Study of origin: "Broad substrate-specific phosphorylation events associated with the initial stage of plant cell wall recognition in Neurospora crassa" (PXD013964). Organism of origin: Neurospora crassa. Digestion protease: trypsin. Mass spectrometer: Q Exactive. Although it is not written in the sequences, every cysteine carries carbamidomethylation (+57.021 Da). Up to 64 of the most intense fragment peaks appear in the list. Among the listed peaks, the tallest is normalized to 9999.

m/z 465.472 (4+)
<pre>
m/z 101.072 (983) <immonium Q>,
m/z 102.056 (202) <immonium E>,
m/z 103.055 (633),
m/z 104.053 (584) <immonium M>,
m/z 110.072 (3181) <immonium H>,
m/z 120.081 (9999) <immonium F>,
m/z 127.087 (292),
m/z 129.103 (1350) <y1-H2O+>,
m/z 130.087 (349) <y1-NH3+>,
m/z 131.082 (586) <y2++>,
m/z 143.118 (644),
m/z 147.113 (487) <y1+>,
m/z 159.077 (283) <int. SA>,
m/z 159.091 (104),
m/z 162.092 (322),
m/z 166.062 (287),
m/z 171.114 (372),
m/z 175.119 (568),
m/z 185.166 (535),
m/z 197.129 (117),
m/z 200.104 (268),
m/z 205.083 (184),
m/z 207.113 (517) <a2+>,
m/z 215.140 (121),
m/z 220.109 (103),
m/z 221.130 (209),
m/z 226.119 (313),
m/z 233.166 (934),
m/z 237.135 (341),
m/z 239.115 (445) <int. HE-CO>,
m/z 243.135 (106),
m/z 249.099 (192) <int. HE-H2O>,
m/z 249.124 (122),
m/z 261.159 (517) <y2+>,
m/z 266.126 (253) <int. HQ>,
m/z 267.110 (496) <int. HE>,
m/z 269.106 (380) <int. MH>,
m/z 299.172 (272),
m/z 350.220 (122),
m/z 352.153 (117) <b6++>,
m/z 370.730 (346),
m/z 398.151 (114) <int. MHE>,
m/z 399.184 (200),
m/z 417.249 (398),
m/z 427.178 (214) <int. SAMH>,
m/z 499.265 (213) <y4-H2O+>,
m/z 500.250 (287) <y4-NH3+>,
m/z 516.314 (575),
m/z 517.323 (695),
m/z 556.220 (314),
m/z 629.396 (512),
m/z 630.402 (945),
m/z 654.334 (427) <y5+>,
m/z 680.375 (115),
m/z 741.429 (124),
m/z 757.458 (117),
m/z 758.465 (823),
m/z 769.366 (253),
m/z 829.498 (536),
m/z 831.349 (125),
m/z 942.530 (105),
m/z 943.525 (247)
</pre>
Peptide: FSAMHEFQNLHQQNK [strong]
Mods: none; Molecular formula: C81H119N25O24S; Calculated monoisotopic mass: 1857.8581 Da; Share of listed intensity explained: 62%; Cleavages seen: 4 of 14; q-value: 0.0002; Protein's organism: Neurospora crassa; Stretches of unproven order: F1-E6, F7-L10, H11-Q13